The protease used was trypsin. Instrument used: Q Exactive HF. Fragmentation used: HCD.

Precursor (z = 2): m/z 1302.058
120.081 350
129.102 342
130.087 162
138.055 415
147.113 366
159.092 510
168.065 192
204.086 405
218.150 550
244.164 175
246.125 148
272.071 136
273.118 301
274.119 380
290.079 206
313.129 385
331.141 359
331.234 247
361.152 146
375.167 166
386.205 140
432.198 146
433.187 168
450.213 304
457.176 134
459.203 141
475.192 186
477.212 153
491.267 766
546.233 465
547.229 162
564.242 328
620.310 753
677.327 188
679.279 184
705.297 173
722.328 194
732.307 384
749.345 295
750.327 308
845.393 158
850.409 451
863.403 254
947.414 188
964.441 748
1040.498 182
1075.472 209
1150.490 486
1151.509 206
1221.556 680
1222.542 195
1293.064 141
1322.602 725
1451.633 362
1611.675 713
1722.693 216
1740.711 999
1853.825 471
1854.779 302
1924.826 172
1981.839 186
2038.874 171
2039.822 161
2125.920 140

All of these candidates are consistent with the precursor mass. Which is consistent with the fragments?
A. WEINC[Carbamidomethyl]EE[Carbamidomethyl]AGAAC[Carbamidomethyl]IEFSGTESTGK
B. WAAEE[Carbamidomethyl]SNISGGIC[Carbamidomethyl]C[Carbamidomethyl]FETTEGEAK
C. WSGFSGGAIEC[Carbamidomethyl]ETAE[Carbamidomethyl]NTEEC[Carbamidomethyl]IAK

Answer: C

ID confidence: 85%
Annotated peaks:
120.081: imm F
129.102: y1-H2O
130.087: y1-NH3
147.113: y1
159.092: imm W
218.150: y2
246.125: a2
272.071: internal EC[Carbamidomethyl]-H2O
273.118: internal SGGA
274.119: b2
290.079: internal EC[Carbamidomethyl]
313.129: b3-H2O
331.141: b3
331.234: y3
491.267: y4
547.229: b5-H2O
620.310: y5
679.279: b7
722.328: a8
732.307: b8-H2O
749.345: y6
750.327: b8
845.393: b9-H2O
850.409: y7
863.403: b9
947.414: y8-NH3
964.441: y8
1150.490: y9
1221.556: y10
1293.064: precursor-H2O++
1322.602: y11
1451.633: y12
1611.675: y13
1722.693: y14-H2O
1740.711: y14
1853.825: y15
1854.779: b17
1924.826: y16
1981.839: y17
2038.874: y18
2125.920: y19